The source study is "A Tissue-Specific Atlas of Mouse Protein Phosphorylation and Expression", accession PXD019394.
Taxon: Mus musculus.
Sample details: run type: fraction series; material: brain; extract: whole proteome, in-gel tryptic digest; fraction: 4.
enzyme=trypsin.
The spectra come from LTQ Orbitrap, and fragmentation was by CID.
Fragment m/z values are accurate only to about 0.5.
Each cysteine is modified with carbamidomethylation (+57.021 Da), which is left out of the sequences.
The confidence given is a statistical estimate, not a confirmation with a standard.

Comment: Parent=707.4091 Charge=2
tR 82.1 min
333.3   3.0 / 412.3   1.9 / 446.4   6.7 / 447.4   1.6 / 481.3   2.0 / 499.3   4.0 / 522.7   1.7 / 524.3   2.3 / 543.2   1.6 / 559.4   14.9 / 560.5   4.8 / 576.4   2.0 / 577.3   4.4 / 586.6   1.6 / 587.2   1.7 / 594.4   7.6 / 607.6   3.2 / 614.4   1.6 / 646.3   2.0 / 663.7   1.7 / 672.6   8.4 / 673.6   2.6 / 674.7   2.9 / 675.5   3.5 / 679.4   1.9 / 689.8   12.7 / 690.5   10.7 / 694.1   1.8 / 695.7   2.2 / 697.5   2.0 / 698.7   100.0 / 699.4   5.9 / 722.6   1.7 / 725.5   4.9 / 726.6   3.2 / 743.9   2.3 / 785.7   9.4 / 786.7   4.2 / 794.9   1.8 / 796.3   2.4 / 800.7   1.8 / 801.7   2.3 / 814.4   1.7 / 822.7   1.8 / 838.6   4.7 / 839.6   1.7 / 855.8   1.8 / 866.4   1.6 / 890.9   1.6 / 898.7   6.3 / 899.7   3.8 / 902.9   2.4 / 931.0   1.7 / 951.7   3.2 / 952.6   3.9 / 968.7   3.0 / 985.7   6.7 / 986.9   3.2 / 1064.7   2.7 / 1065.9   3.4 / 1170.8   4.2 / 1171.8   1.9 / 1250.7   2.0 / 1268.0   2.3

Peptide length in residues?
A total of 12 residues.

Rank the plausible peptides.
QDANSLLILLWK, very high, 99%

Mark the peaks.
333.3 -> y2, 446.4 -> y3, 447.4 -> y3 isotope, 499.3 -> b5-NH3, 559.4 -> y4, 560.5 -> y4 isotope, 672.6 -> y5, 673.6 -> y5 isotope, 698.7 -> parent-H2O++, 725.5 -> b7-NH3, 785.7 -> y6, 786.7 -> y6 isotope, 838.6 -> b8-NH3, 839.6 -> b8-NH3 isotope, 898.7 -> y7, 899.7 -> y7 isotope, 951.7 -> b9-NH3, 985.7 -> y8, 986.9 -> y8 isotope, 1064.7 -> b10-NH3, 1170.8 -> y10, 1171.8 -> y10 isotope, 1250.7 -> b11-NH3